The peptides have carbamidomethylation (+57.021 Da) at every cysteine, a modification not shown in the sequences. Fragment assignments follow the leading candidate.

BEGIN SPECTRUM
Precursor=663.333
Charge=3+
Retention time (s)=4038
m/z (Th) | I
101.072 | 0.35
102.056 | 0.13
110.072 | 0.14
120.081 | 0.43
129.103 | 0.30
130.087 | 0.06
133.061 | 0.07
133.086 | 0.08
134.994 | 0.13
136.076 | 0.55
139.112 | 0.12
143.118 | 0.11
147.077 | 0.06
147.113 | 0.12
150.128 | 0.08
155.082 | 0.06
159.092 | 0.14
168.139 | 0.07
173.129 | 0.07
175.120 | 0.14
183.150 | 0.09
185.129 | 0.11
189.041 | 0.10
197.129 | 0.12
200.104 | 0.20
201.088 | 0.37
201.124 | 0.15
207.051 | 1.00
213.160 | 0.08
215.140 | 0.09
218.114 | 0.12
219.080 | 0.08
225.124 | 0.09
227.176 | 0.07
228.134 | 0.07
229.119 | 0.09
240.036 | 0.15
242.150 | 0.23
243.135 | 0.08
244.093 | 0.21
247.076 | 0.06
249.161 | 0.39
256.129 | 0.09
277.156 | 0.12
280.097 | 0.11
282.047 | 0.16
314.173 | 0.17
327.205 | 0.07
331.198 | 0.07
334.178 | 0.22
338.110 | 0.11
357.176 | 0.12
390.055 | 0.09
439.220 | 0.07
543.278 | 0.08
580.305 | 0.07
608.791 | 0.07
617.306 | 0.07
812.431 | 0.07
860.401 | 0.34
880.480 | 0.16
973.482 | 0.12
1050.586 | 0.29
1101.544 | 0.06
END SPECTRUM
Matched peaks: {"201.088": "y2-NH3", "101.072": "Q immonium", "860.401": "b8", "200.104": "y2-H2O", "314.173": "y3-NH3", "102.056": "E immonium", "973.482": "b9", "218.114": "y2", "543.278": "b5", "608.791": "b11++", "331.198": "y3", "1101.544": "b10"}
First choice: KLDGETTDLQDQIAELQA
P(correct): 90%
PTMs: none | Calculated mass: 1986.9746 Da | Bond coverage: 7 of 17 | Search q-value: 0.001 | Protein: Myosin-10 (MYH10, P35580) | Location: 1059-1076 | Taxon: Homo sapiens | Measured neutral mass: 1986.977 Da | Peptide ends: one end was not made by the enzyme

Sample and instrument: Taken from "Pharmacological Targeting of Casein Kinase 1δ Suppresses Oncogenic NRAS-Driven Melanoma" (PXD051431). The sample was prepared from Homo sapiens. Experimental condition: strain: SK-MEL-103; material: cells; treatment: bait: FLAG-S-NRAS Q61R; extract: tandem affinity purification (anti-FLAG then S-protein). Protease for the digest: trypsin. Instrument: Q Exactive (fragmentation by HCD).